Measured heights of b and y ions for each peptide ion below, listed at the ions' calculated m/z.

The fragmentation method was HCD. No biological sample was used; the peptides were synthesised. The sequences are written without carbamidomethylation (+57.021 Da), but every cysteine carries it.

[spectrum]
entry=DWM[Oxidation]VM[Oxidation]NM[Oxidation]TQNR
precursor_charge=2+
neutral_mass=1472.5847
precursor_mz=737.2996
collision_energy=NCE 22
175.12 / 14 y1
289.16 / 36 y2
302.11 / 14 b2
417.22 / 21 y3
449.15 / 67 b3
518.27 / 35 y4
548.22 / 33 b4
586.75 / 100 y9²⁺
665.30 / 17 y5
679.79 / 16 y10²⁺
695.25 / 25 b5
779.35 / 52 y6
809.30 / 7 b6
926.38 / 84 y7
956.33 / 17 b7
1025.45 / 69 y8
1057.38 / 8 b8
1172.49 / 18 y9
1185.44 / 7 b9
1299.48 / 5 b10

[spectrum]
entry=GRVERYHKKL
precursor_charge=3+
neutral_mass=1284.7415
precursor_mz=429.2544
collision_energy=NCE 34
132.10 / 20 y1
299.67 / 16 b5²⁺
449.74 / 23 b7²⁺
513.78 / 100 b8²⁺
577.83 / 45 b9²⁺

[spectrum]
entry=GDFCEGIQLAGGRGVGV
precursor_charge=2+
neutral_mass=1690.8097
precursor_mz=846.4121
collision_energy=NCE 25
175.11 / 5 y2
274.18 / 2 y3
320.12 / 6 b3
331.20 / 6 y4
480.15 / 9 b4
487.30 / 6 y5
544.32 / 18 y6
601.34 / 97 y7
609.20 / 19 b5
666.22 / 15 b6
672.38 / 92 y8
681.32 / 4 b13²⁺
686.85 / 12 y14²⁺
709.83 / 9 b14²⁺
759.36 / 38 b15²⁺
760.39 / 12 y15²⁺
779.30 / 39 b7
785.46 / 66 y9
787.87 / 9 b16²⁺
907.36 / 21 b8
913.52 / 100 y10
1020.45 / 27 b9
1026.61 / 14 y11
1083.63 / 55 y12
1091.48 / 24 b10
1148.50 / 5 b11
1212.67 / 25 y13
1361.63 / 7 b13
1372.70 / 5 y14
1418.65 / 2 b14

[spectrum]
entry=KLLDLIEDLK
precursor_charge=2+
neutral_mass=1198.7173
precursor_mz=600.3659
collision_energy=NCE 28
147.11 / 30 y1
242.19 / 22 b2
260.20 / 48 y2
348.74 / 1 b6²⁺
355.27 / 14 b3
375.22 / 16 y3
470.30 / 20 b4
470.77 / 1 b8²⁺
479.78 / 1 y8²⁺
504.27 / 16 y4
536.32 / 1 y9²⁺
583.38 / 11 b5
617.35 / 16 y5
696.47 / 13 b6
730.43 / 29 y6
825.51 / 9 b7
845.46 / 38 y7
940.53 / 55 b8
958.55 / 100 y8
1053.62 / 29 b9
1071.63 / 71 y9

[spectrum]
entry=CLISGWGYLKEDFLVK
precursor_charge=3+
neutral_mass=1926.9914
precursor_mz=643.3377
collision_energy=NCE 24
147.11 / 4 y1
246.18 / 1 y2
274.12 / 33 b2
387.21 / 12 b3
474.24 / 2 b4
496.29 / 1 y8²⁺
506.33 / 2 y4
606.34 / 3 y10²⁺
621.36 / 1 y5
699.38 / 2 y11²⁺
727.89 / 16 y12²⁺
750.40 / 3 y6
771.40 / 66 y13²⁺
785.37 / 1 b13²⁺
827.95 / 100 y14²⁺
878.50 / 2 y7
884.49 / 6 y15²⁺
891.45 / 1 b15²⁺
991.58 / 2 y8

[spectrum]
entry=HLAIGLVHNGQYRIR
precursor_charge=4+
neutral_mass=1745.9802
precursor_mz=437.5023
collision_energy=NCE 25
175.12 / 13 y1
251.15 / 27 b2
288.20 / 32 y2
322.19 / 5 b3
348.52 / 44 y8³⁺
381.54 / 15 y9³⁺
396.73 / 10 y6²⁺
419.24 / 3 y10³⁺
421.26 / 5 b8²⁺
435.24 / 3 b12³⁺
435.27 / 4 b4
453.75 / 52 y7²⁺
475.94 / 16 y12³⁺
478.28 / 4 b9²⁺
487.27 / 2 b13³⁺
492.29 / 23 b5
499.62 / 23 y13³⁺
522.28 / 100 y8²⁺
524.96 / 2 b14³⁺
537.31 / 16 y14³⁺
571.81 / 37 y9²⁺
605.38 / 31 b6
628.35 / 7 y10²⁺
656.87 / 46 y11²⁺
704.45 / 12 b7
713.41 / 15 y12²⁺
748.93 / 5 y13²⁺
792.45 / 2 y6

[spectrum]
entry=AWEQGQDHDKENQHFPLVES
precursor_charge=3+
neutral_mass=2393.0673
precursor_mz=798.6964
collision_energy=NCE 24
106.05 / 3 y1
235.09 / 18 y2
258.12 / 33 b2
544.30 / 7 y5
790.38 / 5 y13²⁺
925.90 / 38 b15²⁺
940.43 / 17 y16²⁺
1004.46 / 8 y17²⁺
1030.96 / 31 b17²⁺
1068.98 / 33 y18²⁺
1080.50 / 100 b18²⁺
1145.02 / 17 b19²⁺

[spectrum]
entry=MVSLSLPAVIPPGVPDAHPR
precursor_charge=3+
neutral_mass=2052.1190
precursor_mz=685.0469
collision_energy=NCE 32
175.12 / 6 y1
231.12 / 9 b2
272.17 / 3 y2
318.15 / 6 b3
346.68 / 7 y6²⁺
409.23 / 2 y3
431.23 / 2 b4
473.25 / 14 y9²⁺
480.27 / 17 y4
518.26 / 2 b5
521.78 / 100 y10²⁺
631.35 / 6 b6
692.35 / 31 y6
791.42 / 2 y7
799.44 / 4 b8
848.44 / 8 y8
898.51 / 3 b9
945.49 / 27 y9
1042.54 / 82 y10
1155.63 / 6 y11
1422.79 / 4 y14

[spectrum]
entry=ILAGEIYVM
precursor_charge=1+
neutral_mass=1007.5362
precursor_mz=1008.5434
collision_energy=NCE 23
227.18 / 1 b2
249.13 / 2 y2
298.21 / 2 b3
355.23 / 1 b4
412.19 / 2 y3
484.28 / 48 b5
525.27 / 5 y4
597.36 / 70 b6
654.32 / 1 y5
711.34 / 3 y6
760.42 / 77 b7
782.38 / 10 y7
859.49 / 100 b8
895.46 / 1 y8

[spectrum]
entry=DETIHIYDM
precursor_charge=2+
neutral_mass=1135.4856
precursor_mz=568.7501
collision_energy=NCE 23
150.06 / 67 y1
245.08 / 51 b2
265.09 / 79 y2
346.12 / 12 b3
428.15 / 8 y3
436.71 / 1 b7²⁺
446.72 / 2 y7²⁺
459.21 / 1 b4
494.22 / 25 b8²⁺
511.24 / 1 y8²⁺
541.23 / 4 y4
596.27 / 14 b5
678.29 / 15 y5
709.35 / 31 b6
791.38 / 15 y6
872.41 / 74 b7
892.42 / 67 y7
987.44 / 100 b8